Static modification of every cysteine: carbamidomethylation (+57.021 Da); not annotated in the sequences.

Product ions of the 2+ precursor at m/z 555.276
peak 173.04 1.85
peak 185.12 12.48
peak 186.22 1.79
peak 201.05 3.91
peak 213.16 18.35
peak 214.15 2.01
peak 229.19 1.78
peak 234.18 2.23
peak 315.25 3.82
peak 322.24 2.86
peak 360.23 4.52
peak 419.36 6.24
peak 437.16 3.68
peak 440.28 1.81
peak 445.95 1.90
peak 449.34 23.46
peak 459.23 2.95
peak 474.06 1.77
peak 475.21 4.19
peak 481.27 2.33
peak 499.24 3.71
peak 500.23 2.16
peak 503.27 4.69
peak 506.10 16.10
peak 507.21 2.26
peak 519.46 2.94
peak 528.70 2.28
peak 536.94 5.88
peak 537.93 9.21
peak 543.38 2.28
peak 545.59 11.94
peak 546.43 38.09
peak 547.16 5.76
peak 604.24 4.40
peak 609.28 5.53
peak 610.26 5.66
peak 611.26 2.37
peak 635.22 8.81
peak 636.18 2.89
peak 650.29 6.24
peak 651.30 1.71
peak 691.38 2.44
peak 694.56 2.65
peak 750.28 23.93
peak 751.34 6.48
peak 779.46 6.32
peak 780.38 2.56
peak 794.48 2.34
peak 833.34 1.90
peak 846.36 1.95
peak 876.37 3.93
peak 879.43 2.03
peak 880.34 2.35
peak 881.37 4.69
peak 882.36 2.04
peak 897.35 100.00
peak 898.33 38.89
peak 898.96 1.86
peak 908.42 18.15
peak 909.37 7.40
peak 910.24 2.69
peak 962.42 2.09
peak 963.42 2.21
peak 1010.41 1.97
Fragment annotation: {"y2": 234.18, "y6": 635.22, "y7": 750.28, "y8": 897.35, "y8++": 449.34, "b2": 213.16, "b3": 360.23, "b4": 475.21, "b5": 604.24, "b6": 691.38, "b8": 876.37, "b9": 963.42, "y8-H2O": 879.43, "y8-NH3": 880.34, "a2": 185.12, "y5 or y9++": 506.10, "p-H2O++": 546.43, "y6 13C": 636.18, "y7 13C": 751.34, "y8 13C": 898.33}
Putative IDs: {"VLFDESGQSK": "confident, 99%"}
Chemical formula: C48H76N12O18
Calculated monoisotopic mass: 1108.5401 Da
Intensity explained: 65%
Neutral mass: 1108.537 Da
Order not fixed by the main ion series: V1-L2, G7-Q8

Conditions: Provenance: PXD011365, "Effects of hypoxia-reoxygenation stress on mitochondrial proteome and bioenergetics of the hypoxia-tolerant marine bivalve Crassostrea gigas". Origin (species): Magallana gigas. Sample conditions: material: gill mitochondria; extract: phosphoprotein-enriched mitochondrial proteins. Proteolysis: trypsin. Which fragmentation method? CID. The fragment scans are low resolution (about ±0.5 m/z).